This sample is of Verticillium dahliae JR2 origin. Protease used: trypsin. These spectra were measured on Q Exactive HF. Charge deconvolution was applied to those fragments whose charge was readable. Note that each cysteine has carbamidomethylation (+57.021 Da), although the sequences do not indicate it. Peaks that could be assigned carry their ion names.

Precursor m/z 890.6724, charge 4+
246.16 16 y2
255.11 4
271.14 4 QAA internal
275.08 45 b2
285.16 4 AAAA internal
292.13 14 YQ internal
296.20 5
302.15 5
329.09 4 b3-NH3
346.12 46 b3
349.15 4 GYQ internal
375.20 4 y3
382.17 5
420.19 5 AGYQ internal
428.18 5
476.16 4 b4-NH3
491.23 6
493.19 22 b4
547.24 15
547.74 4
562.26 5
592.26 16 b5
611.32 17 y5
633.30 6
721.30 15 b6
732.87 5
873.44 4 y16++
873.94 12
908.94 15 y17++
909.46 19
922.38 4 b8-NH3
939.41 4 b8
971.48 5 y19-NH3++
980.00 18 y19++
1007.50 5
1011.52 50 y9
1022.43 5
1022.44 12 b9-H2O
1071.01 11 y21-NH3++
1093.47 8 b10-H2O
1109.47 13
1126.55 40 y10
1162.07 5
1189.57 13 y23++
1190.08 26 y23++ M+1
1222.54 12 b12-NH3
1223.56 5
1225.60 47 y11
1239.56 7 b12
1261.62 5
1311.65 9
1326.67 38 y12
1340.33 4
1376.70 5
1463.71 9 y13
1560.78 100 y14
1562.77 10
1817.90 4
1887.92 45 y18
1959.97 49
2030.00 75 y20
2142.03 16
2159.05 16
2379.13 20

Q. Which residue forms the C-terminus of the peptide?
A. Arginine, symbol R.

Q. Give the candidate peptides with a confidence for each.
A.
* NCAFVEFATAAGYQAAAAANPHTVN(deam)GETIHVEAR: 99%

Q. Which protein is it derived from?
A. Uncharacterized protein (VDGE_05932, A0A444RZJ4), residues 1529 to 1562; number of other genes with the same peptide: 1.